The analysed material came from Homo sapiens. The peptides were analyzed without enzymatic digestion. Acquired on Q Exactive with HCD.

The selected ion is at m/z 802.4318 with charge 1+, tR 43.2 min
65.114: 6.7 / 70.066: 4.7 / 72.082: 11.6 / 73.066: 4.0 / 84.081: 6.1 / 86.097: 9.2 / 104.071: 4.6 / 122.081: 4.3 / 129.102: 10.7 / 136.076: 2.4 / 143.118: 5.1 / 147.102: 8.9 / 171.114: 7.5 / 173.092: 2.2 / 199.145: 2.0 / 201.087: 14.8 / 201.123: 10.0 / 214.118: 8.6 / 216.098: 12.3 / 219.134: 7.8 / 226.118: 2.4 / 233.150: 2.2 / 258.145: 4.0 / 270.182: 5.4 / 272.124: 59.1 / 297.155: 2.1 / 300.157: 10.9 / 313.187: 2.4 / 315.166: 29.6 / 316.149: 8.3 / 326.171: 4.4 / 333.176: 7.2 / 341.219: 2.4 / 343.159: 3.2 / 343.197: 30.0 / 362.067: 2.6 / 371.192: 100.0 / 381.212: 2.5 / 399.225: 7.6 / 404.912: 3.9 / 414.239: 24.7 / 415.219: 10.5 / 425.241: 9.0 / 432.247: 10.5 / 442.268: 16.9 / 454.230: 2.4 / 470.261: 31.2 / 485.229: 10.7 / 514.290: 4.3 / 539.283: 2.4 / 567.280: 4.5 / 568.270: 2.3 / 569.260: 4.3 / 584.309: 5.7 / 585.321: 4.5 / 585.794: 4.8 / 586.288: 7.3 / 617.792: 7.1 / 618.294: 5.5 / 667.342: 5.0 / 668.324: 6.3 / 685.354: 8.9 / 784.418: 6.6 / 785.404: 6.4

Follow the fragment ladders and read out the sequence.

In neutral form, the 1+ precursor at m/z 802.4318 has a mass of 801.425 Da.

y ions, from the C-terminus, starting at water plus a proton (19.018):
y2 219.134: +200.116 = possibly L/I + S, or T + V
y3 333.176: +114.042 = N
y4 432.247: +99.071 = V
From the last y ion to the intact peptide (MH+): 370.18 = an unassigned stretch

b series from the N-terminal end, starting value H+ (1.007):
b2 201.087: +200.080 = possibly A + E, or C + P
b3 272.124: +71.037 = A
b4 371.192: +99.068 = V
b5 470.261: +99.069 = V
b6 584.309: +114.048 = N
b7 685.354: +101.045 = T
Subtract the last b ion from the whole peptide (MH+, less water): 99.07 = V

Partial sequence: <gap 200.080>AVVNTV.

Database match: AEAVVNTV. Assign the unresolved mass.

The gap of 200.080 is AE, calculated 200.080.
The whole peptide comes to 801.423 Da, against 801.425 measured.

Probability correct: 99%
Fragment matches:
72.082,imm V
143.118,int. AV-CO
171.114,int. AV
173.092,a(2)
199.145,int. VV
201.087,b(2)
201.123,y(2)-H2O
214.118,int. VN
216.098,int. NT
219.134,y(2)
270.182,int. AVV
272.124,b(3)
300.157,int. EAV
313.187,int. VVN
315.166,y(3)-H2O
333.176,y(3)
343.197,a(4)
371.192,b(4)
399.225,int. EAVV
414.239,y(4)-H2O
415.219,y(4)-NH3
432.247,y(4)
442.268,a(5)
470.261,b(5)
514.290,y(5)-NH3
567.280,b(6)-NH3
584.309,b(6)
585.321,y(6)-NH3
667.342,b(7)-H2O
668.324,b(7)-NH3
685.354,b(7)
784.418,parent-H2O
785.404,parent-NH3